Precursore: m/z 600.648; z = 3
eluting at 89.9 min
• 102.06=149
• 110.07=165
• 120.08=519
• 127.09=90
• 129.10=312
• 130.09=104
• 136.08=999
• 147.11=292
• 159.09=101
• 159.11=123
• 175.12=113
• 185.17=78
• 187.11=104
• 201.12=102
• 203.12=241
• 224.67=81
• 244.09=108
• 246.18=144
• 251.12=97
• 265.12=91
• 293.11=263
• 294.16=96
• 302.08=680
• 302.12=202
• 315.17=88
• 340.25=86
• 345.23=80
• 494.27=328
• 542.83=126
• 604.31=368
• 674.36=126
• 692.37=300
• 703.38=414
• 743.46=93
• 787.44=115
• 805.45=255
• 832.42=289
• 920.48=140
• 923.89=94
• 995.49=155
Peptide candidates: {"GVHLSPTIYEVGDWVK": "99%"}
Modifications: none
Formula: C84H126N20O24
Explained peaks:
• 102.06=149 = immonium E
• 110.07=165 = immonium H
• 120.08=519 = ?
• 127.09=90 = ?
• 129.10=312 = a2
• 130.09=104 = y1-NH3
• 136.08=999 = immonium Y
• 147.11=292 = y1
• 159.09=101 = immonium W
• 159.11=123 = ?
• 175.12=113 = ?
• 185.17=78 = ?
• 187.11=104 = ?
• 201.12=102 = internal LS
• 203.12=241 = ?
• 224.67=81 = ?
• 244.09=108 = ?
• 246.18=144 = y2
• 251.12=97 = ?
• 265.12=91 = internal YE-CO
• 293.11=263 = internal YE
• 294.16=96 = b3
• 302.08=680 = ?
• 302.12=202 = ?
• 315.17=88 = ?
• 340.25=86 = ?
• 345.23=80 = ?
• 494.27=328 = b5
• 542.83=126 = ?
• 604.31=368 = y5
• 674.36=126 = b7-H2O
• 692.37=300 = b7
• 703.38=414 = y6
• 743.46=93 = ?
• 787.44=115 = b8-H2O
• 805.45=255 = b8
• 832.42=289 = y7
• 920.48=140 = ?
• 923.89=94 = ?
• 995.49=155 = y8

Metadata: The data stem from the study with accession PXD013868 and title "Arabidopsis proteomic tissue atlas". Origin (species): Arabidopsis thaliana. Conditions of this sample: strain: Columbia-0; genotype: wild type. Protease for the digest: trypsin. How were the spectra acquired? On Q Exactive HF, using HCD.